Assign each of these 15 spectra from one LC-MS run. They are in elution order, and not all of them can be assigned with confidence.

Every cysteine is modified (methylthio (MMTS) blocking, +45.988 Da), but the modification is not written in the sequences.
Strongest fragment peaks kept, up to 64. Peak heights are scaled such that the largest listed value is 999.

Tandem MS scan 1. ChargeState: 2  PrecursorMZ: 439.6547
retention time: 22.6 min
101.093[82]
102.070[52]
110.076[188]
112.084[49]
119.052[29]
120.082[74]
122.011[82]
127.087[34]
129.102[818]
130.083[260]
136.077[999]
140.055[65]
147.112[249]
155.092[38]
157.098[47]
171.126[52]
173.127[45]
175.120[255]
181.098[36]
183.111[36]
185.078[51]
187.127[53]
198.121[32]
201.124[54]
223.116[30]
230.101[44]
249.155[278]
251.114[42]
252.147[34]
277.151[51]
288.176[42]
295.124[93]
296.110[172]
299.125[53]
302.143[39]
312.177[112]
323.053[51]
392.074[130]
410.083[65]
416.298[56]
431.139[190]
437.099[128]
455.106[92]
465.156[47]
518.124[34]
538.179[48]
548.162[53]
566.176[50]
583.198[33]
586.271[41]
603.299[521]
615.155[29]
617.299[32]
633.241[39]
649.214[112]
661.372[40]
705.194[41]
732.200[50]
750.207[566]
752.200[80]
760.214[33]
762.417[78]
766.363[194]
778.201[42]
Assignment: none found

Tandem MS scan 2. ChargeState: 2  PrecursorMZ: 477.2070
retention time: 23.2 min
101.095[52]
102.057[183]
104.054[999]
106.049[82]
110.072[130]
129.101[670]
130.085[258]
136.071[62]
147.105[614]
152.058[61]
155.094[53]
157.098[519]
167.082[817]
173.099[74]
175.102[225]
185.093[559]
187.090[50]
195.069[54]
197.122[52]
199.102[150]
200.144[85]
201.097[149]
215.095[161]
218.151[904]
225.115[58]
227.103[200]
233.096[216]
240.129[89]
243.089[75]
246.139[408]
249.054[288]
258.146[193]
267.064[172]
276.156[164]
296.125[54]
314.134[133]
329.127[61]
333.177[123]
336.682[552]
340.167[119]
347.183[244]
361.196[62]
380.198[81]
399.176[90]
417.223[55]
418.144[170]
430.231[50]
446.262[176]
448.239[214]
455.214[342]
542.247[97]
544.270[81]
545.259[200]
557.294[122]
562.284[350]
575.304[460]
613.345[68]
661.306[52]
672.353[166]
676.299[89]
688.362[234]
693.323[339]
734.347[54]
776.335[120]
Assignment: EMMNTAEK
Reliability: 0.85
Order taken from the database: E1-M2, T5-A6, E7-K8
Peak annotations: imm(M) = 104.054 | y1-H2O = 129.101 | y5 = 562.284 | y6 = 693.323 | y1-NH3 = 130.085 | a2 = 233.096 | y4 = 448.239 | y5-NH3 = 545.259 | y2-H2O = 258.146 | a1 = 102.057 | y2 = 276.156 | y6-NH3 = 676.299 | y5-H2O = 544.270 | y4-H2O = 430.231

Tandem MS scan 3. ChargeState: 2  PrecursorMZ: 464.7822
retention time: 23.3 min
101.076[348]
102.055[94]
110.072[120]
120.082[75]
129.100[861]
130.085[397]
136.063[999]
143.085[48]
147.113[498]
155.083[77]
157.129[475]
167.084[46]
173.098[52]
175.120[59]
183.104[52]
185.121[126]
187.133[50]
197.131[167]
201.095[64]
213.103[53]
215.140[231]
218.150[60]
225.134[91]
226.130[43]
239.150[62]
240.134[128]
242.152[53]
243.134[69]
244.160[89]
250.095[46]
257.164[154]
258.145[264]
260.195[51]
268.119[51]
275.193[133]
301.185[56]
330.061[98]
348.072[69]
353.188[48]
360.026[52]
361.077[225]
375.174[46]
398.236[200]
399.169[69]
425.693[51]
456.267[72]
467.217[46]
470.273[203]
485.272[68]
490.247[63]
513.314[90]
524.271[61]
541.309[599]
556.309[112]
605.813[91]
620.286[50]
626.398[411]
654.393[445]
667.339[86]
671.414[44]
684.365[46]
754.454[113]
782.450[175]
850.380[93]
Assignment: RIAEAIQK
Reliability: 0.45
Peak annotations: b5 = 541.309 | y1 = 147.113 | b6 = 654.393 | a6 = 626.398 | y1-NH3 = 130.085 | y2-NH3 = 258.145 | b4 = 470.273 | b7 = 782.450 | a7 = 754.454 | imm(E) = 102.055 | a5 = 513.314 | parent-NH3++ = 456.267

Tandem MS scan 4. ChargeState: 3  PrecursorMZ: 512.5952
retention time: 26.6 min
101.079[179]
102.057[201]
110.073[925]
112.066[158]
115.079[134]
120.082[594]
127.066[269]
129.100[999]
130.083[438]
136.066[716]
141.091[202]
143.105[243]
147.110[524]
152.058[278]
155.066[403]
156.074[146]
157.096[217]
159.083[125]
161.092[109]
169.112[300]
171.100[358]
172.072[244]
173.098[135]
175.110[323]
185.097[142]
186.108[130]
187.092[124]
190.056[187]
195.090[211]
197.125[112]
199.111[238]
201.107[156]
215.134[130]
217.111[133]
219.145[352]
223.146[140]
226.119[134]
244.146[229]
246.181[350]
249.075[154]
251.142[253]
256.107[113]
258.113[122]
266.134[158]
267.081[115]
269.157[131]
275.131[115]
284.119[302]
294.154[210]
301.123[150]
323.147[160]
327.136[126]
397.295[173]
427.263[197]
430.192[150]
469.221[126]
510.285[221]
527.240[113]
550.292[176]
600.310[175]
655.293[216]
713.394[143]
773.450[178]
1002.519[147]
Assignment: GHQFGQPAITNTHK
Reliability: 0.85
Order taken from the database: G1-H2, F4-G5, P7-A8, T10-K14
Peak annotations: imm(H) = 110.073 | imm(F) = 120.082 | b6 = 655.293 | b2 = 195.090 | y5 = 600.310 | b3 = 323.147 | y6 = 713.394 | b5 = 527.240

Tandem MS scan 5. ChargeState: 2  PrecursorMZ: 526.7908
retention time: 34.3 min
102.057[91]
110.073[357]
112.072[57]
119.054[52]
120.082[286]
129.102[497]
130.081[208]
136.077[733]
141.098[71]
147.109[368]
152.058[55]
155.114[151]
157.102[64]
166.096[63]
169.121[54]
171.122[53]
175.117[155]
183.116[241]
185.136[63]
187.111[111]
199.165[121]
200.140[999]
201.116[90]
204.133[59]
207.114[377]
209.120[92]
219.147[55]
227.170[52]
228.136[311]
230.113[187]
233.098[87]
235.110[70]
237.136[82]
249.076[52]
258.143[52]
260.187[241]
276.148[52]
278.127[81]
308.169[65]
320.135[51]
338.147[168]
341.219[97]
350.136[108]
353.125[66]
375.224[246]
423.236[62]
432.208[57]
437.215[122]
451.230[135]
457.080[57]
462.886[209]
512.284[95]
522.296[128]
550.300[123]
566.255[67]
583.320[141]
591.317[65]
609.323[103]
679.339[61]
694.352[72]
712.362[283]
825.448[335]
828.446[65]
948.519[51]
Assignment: NLIEAHVEK
Reliability: 0.90
Order taken from the database: N1-L2, V7-K9
Peak annotations: a2 = 200.140 | y1-H2O = 129.102 | imm(H) = 110.073 | y7 = 825.448 | b2 = 228.136 | y6 = 712.362 | y3 = 375.224 | int. EAH = 338.147 | y5 = 583.320 | int. IEAH = 451.230 | int. EAHV = 437.215 | b3 = 341.219 | y4 = 512.284 | y6-H2O = 694.352 | int. AHV = 308.169 | y2-H2O = 258.143 | int. EAH-H2O = 320.135

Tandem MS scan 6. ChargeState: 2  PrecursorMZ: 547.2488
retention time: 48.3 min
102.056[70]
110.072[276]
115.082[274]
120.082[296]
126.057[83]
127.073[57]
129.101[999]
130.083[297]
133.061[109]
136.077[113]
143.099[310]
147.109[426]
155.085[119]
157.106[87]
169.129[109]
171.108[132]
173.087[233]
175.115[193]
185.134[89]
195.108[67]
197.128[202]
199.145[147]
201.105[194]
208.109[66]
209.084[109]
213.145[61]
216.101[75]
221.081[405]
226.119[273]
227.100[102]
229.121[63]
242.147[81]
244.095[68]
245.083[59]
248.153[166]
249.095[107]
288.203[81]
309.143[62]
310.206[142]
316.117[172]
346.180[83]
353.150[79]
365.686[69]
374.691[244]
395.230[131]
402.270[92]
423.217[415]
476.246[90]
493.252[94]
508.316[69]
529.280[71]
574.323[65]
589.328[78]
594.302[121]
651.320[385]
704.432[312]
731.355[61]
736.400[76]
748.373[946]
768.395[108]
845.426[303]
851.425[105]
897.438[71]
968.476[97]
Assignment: CVPPGTFGNR
Reliability: 0.95
Order taken from the database: C1-V2, G8-R10
Peak annotations: y7 = 748.373 | y8++ = 423.217 | y6 = 651.320 | y8 = 845.426 | imm(F) = 120.082 | y7++ = 374.691 | y5 = 594.302 | y4 = 493.252 | y3 = 346.180 | y7-H2O++ = 365.686

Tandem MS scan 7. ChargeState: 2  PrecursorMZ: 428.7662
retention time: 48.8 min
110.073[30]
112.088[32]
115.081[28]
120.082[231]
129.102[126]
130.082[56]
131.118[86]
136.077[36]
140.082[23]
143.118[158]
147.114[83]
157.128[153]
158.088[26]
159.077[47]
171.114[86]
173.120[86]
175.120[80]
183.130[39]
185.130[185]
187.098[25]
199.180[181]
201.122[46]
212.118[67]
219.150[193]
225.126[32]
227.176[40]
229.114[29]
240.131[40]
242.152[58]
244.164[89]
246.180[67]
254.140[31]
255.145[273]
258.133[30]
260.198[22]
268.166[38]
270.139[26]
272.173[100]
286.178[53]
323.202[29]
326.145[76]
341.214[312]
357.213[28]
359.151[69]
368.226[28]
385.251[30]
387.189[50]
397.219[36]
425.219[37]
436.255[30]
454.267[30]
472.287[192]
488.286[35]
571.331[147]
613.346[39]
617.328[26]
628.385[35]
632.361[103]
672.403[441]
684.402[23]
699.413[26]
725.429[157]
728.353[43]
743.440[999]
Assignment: IAGLDVLR
Reliability: 0.30
Peak annotations: y7 = 743.440 | y6 = 672.403 | b2 = 185.130 | y7-H2O = 725.429 | y1 = 175.120 | b3 = 242.152 | imm(R-NH3) = 112.088

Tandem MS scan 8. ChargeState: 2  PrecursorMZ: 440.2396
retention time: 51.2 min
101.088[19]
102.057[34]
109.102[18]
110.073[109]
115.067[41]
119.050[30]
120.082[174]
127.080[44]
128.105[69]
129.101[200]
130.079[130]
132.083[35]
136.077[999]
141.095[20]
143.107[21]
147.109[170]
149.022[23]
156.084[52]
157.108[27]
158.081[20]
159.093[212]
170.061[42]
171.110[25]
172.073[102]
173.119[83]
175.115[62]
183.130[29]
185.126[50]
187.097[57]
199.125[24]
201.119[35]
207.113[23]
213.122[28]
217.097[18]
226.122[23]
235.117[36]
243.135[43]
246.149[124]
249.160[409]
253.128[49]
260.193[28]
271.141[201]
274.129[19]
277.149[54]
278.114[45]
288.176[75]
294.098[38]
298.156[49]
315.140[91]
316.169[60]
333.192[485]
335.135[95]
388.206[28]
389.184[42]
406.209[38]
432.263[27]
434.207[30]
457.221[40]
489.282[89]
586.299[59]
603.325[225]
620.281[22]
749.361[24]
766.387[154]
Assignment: LYNGVWK
Reliability: 0.95
Order taken from the database: W6-K7
Peak annotations: imm(Y) = 136.077 | y2 = 333.192 | a2 = 249.160 | y5 = 603.325 | imm(W) = 159.093 | int. NGV = 271.141 | y1-H2O = 129.101 | y6 = 766.387 | int. NG = 172.073 | int. YNG = 335.135 | y4 = 489.282 | y2-NH3 = 316.169 | y5-NH3 = 586.299 | int. YN = 278.114 | int. NGVW = 457.221 | y3 = 432.263 | y6-NH3 = 749.361

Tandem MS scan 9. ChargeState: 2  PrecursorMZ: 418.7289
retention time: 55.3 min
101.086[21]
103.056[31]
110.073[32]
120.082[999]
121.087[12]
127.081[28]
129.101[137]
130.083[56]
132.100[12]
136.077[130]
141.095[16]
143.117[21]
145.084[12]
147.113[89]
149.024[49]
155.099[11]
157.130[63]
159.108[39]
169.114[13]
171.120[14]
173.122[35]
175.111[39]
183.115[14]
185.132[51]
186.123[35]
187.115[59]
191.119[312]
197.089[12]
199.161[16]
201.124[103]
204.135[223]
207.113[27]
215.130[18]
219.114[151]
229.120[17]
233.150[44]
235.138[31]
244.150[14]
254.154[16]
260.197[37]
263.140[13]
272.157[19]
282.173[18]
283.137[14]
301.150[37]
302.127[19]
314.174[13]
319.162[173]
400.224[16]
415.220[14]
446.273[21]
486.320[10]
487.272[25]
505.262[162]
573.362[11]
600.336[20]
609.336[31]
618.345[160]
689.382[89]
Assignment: FALSVDGK
Reliability: 0.95
Order taken from the database: S4-V5
Peak annotations: imm(F) = 120.082 | a2 = 191.119 | y2 = 204.135 | y3 = 319.162 | y5 = 505.262 | y6 = 618.345 | b2 = 219.114 | y1-H2O = 129.101 | int. LS = 201.124 | y1 = 147.113 | y7 = 689.382 | y3-H2O = 301.150 | y2-H2O = 186.123 | y6-H2O = 600.336 | y4-H2O = 400.224 | int. LSVD = 415.220 | int. LS-H2O = 183.115 | imm(F) isotope = 121.087

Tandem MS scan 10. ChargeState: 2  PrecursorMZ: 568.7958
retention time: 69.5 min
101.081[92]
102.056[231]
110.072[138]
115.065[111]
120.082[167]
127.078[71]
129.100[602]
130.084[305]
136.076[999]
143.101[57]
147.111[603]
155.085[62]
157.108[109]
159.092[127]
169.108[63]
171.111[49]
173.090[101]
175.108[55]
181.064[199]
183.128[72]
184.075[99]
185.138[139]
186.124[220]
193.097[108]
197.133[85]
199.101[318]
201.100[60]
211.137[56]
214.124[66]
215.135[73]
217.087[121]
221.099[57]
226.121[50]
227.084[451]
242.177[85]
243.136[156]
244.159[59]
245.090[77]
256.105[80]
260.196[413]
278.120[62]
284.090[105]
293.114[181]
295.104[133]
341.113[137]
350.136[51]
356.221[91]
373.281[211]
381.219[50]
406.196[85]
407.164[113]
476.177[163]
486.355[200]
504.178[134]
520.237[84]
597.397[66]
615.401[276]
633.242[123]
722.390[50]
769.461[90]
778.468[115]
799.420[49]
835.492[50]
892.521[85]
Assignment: EDGGYEIILK
Reliability: 0.98
Order taken from the database: E1-D2, E6-I7
Peak annotations: imm(Y) = 136.076 | y1 = 147.111 | y2 = 260.196 | y1-NH3 = 130.084 | y5 = 615.401 | a1 = 102.056 | y3 = 373.281 | b4-H2O = 341.113 | b5-H2O = 504.178 | y6 = 778.468 | b3-H2O = 284.090 | int. YEI = 406.196 | y8 = 892.521 | y5-H2O = 597.397 | int. GYE = 350.136 | y7 = 835.492 | y6-NH3++ = 381.219

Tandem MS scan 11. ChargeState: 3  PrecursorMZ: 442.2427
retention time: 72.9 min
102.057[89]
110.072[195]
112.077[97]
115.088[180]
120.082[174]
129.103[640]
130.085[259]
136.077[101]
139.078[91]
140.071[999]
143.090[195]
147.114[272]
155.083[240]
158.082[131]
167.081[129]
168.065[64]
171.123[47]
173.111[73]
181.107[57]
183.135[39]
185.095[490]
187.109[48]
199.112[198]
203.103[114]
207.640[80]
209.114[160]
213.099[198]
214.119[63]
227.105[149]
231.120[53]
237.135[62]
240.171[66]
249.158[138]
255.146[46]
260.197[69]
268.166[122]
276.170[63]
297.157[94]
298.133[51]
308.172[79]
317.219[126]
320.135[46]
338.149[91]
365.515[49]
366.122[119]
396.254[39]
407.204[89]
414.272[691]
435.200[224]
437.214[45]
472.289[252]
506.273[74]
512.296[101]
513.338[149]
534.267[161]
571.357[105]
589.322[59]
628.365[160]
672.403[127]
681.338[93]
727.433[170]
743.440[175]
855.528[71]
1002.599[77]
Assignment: FPRAHRINGEK
Reliability: 0.25
Close rivals: RNPGLDRVAGNR (prob. 0.10)
The evidence is split between these peptides.
Peak annotations (best match): y1-H2O = 129.103 | y1 = 147.114 | y1-NH3 = 130.085 | imm(H) = 110.072 | imm(F) = 120.082 | y10++ = 589.322

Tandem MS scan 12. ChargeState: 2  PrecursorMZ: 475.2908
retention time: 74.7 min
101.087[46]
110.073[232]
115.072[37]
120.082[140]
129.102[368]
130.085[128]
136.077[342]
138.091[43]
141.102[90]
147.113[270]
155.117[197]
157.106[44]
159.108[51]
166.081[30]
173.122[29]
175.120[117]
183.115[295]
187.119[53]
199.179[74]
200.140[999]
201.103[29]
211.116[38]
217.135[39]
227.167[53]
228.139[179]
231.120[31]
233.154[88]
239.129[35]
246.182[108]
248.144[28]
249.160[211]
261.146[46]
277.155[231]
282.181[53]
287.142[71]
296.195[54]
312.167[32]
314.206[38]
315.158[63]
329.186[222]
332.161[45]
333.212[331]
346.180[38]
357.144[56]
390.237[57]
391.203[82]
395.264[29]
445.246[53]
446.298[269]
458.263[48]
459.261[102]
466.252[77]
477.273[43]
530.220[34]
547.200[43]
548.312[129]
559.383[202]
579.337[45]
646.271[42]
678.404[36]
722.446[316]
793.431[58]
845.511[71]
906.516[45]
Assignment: NLYIISVK
Reliability: 0.95
Order taken from the database: N1-L2
Peak annotations: a2 = 200.140 | y1-H2O = 129.102 | imm(Y) = 136.077 | y3 = 333.212 | y6 = 722.446 | y1 = 147.113 | y4 = 446.298 | int. LY = 277.155 | int. LY-CO = 249.160 | y5 = 559.383 | y1-NH3 = 130.085 | y2 = 246.182 | b3 = 391.203 | int. LYI = 390.237 | int. IIS-H2O = 296.195 | int. YIIS = 477.273 | int. IIS = 314.206
Probable co-eluting peptide: KQFIIDVLHPGR (3+, m/z 474.94): y1 = 175.120 | y4 = 466.252 | y5 = 579.337 | y6 = 678.404 | y7 = 793.431 | y8 = 906.516

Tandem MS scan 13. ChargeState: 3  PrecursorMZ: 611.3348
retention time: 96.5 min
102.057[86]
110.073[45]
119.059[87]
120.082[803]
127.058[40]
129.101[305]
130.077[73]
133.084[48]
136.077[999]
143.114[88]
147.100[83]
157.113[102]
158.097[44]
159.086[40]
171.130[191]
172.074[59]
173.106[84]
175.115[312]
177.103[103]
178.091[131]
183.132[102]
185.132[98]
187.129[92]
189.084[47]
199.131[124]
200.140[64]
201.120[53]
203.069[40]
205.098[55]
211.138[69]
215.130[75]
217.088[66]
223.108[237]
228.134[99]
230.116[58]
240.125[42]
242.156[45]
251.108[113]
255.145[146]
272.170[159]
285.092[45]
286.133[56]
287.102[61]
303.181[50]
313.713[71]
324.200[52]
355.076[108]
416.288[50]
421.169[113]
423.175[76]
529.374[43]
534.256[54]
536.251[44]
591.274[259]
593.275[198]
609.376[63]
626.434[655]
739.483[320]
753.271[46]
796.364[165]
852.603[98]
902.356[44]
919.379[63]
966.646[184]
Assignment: YSDTDGNINILPLLKR
Reliability: 0.90
Order taken from the database: Y1-N7, P12-R16
Peak annotations: imm(Y) = 136.077 | y5 = 626.434 | a2 = 223.108 | y8 = 966.646 | y7 = 852.603 | y3-NH3++ = 200.140 | b7 = 753.271

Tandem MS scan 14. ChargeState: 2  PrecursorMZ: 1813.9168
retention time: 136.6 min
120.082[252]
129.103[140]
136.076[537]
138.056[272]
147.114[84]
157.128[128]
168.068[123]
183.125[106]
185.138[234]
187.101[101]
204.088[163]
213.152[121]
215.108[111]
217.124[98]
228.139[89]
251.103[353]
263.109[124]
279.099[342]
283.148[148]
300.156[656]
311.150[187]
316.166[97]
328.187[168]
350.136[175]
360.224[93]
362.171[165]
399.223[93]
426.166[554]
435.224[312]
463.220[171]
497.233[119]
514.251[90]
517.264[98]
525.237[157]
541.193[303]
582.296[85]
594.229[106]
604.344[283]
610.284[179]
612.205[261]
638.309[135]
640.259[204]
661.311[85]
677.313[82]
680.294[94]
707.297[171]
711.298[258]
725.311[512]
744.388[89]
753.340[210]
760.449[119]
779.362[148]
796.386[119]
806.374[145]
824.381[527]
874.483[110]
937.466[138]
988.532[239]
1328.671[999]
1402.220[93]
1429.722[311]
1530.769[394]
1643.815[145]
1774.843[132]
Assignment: LADYFDVIGGTSTGGLLTAMITTPNENNRPFAAAK
Reliability: 0.90
Order taken from the database: L1-D3, G9-I21, P24-E26, P30-F31
Peak annotations: y12 = 1328.671 | b3 = 300.156 | int. DYF = 426.166 | imm(Y) = 136.076 | b7 = 824.381 | b6 = 725.311 | y14 = 1530.769 | int. DY-CO = 251.103 | int. DY = 279.099 | a4 = 435.224 | y13 = 1429.722 | int. DYFD = 541.193 | y6 = 604.344 | imm(F) = 120.082 | y9 = 988.532 | b5 = 610.284 | int. ADY = 350.136 | b4 = 463.220 | b6-H2O = 707.297 | int. DVI = 328.187 | int. FDV = 362.171 | int. YFDV = 525.237 | b7-H2O = 806.374 | y1-H2O = 129.103 | b8 = 937.466 | y7 = 760.449 | a7 = 796.386 | y8 = 874.483 | int. AMI = 316.166 | y4 = 360.224 | y28++ = 1402.220 | a5 = 582.296 | y1 = 147.114

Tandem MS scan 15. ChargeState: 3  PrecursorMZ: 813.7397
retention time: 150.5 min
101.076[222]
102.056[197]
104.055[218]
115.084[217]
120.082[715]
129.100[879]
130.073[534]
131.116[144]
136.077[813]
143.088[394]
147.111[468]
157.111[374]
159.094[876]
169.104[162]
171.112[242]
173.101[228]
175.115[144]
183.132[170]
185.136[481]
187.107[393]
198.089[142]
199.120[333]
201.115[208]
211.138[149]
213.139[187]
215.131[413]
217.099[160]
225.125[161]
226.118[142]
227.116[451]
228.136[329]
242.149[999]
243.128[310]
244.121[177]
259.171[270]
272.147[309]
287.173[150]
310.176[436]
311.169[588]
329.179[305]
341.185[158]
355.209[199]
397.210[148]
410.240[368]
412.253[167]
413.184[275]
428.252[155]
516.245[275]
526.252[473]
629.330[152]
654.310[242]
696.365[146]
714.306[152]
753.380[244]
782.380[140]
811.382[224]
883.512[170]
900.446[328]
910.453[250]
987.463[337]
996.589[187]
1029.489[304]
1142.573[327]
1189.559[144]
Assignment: IQSVPEWSVDGVIEFVQSEYK
Reliability: 0.99
Order taken from the database: I1-Q2, P5-V12, S18-E19
Peak annotations: b2 = 242.149 | imm(W) = 159.094 | imm(Y) = 136.077 | imm(F) = 120.082 | b3-H2O = 311.169 | y4 = 526.252 | y1 = 147.111 | y2 = 310.176 | b4-H2O = 410.240 | y7 = 900.446 | y9 = 1142.573 | b3 = 329.179 | y8 = 1029.489 | int. PEW = 413.184 | y6 = 753.380 | y5 = 654.310 | imm(E) = 102.056 | b2-NH3 = 225.125 | b4 = 428.252 | int. PEWSVD = 714.306

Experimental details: Derived from Solanum tuberosum. The study compares tuber proteomes of potato cultivars and diploid Solanum hybrid clones that are highly resistant or susceptible to the soft-rot bacterium Dickeya solani. Tubers were wounded and inoculated with bacteria, mock-inoculated with water, or left intact, and sampled 8 hours later for label-free proteomics. The sample: material: tuber tissue. Digest: trypsin. The spectra were recorded on Q Exactive.